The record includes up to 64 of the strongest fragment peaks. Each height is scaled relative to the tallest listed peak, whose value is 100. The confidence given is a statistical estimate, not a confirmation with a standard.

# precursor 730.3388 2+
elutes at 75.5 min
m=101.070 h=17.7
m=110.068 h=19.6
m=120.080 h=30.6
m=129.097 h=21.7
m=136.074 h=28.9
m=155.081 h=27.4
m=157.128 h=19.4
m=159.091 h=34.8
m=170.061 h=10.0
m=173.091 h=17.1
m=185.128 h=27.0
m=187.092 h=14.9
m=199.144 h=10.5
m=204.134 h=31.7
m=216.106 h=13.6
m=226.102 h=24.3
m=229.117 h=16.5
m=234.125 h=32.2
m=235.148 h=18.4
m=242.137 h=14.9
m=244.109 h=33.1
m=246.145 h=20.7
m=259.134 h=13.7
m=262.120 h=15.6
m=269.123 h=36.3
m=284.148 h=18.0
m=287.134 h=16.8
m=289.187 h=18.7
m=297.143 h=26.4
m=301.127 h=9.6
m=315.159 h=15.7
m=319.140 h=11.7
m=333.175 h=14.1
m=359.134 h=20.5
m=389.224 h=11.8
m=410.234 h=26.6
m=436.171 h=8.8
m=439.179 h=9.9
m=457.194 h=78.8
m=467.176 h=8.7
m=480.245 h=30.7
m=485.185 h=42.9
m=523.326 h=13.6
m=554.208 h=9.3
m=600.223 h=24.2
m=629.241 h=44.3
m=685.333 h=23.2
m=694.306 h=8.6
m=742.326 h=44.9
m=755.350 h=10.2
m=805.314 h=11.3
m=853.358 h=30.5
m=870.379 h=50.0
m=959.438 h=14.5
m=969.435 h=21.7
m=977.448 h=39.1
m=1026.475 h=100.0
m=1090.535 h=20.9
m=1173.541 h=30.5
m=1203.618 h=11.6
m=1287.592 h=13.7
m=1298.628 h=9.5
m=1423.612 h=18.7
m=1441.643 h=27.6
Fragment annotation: {"101.07": "imm. Q", "120.08": "imm. F", "155.08": "b2-18", "173.09": "b2", "204.13": "y2", "269.12": "b3-18", "287.13": "b3", "319.14": "int NFG", "333.18": "y3", "480.25": "y4", "629.24": "y5", "742.33": "y6", "853.36": "y7-17", "870.38": "y7", "1026.48": "y9", "1173.54": "y10", "1287.59": "y11"}
Call: ATNFGVQLC[Methylthio]FEGK
Confidence in the match: high
Explained intensity: 37% | Neutral mass: 1458.663 Da

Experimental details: Organism of origin: Acipenser baerii. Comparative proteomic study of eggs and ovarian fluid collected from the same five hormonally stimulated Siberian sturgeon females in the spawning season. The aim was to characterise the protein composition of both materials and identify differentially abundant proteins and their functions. The protease here was trypsin. Mass spectrometer: Orbitrap Exploris 480.